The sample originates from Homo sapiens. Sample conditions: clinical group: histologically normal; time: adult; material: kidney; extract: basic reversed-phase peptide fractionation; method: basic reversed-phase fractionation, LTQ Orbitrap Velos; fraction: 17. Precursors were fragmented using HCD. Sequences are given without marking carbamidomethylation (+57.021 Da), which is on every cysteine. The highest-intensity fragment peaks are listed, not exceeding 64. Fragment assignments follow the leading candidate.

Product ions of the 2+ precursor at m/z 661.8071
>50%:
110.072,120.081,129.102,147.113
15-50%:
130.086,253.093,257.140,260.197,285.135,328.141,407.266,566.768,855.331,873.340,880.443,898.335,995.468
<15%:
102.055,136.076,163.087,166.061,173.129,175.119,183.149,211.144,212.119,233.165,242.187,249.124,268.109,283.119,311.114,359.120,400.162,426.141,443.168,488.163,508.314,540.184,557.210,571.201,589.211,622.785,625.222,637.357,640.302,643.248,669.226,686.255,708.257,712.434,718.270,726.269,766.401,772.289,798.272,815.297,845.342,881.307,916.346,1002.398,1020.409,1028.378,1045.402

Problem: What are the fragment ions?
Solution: {"y1 +K": 147.11, "y2 +L": 260.20, "y3 +F": 407.27, "y4 +T": 508.31, "y5 +E": 637.36, "y6 +E": 766.40, "y7 +N": 880.44, "y8 +D": 995.47, "y9++ +H": 566.77, "b2 +[+43.0058]-FH": 328.14, "b3 +D": 443.17, "b4 +N": 557.21, "b5 +E": 686.26, "b6 +E": 815.30, "b7 +T": 916.35, "y1-H2O": 129.10, "y1-NH3": 130.09, "y2-H2O": 242.19, "b4-NH3": 540.18, "b5-NH3": 669.23, "b6-NH3": 798.27, "b7-H2O": 898.34, "b8-H2O": 1045.40, "a1": 163.09, "int. TF": 249.12, "int. HD": 253.09, "int. DNE": 359.12, "int. DNEE": 488.16, "Imm-E": 102.06, "Imm-H": 110.07, "Imm-F": 120.08}

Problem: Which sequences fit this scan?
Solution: [+43.0058]-FHDNEETFLK - 0.99

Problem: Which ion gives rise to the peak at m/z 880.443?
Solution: m/z: 880.443 | Ion: y7 | Description: the last 7 residues (NEETFLK), charge 1+